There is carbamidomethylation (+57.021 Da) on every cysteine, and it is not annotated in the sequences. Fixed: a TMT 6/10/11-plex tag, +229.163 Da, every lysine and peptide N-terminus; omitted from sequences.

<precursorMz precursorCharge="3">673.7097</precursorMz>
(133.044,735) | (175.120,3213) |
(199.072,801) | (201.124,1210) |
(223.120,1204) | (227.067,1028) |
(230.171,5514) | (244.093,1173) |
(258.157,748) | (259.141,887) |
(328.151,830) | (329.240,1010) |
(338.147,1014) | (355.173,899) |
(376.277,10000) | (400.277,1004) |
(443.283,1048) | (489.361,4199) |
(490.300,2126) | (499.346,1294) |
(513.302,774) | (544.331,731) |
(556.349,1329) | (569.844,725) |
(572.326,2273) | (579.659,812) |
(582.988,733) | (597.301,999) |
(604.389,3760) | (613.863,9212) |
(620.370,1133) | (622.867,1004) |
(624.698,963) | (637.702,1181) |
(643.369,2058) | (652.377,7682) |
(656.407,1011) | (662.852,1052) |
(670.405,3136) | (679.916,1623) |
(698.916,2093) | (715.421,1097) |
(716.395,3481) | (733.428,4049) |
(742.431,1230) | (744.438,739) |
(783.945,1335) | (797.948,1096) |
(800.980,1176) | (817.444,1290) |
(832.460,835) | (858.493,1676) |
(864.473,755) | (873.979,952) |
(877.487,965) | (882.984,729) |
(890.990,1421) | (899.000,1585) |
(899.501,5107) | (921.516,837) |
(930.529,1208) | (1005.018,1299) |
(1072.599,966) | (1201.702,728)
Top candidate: no reliable match
Neutral mass: 2018.107 Da

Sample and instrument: Organism: Mus musculus. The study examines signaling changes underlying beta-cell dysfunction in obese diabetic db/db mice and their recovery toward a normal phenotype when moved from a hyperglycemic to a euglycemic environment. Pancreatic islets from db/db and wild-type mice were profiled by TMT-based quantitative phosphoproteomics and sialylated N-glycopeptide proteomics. Conditions of this sample: strain: C57BL/6J; material: pancreatic islets.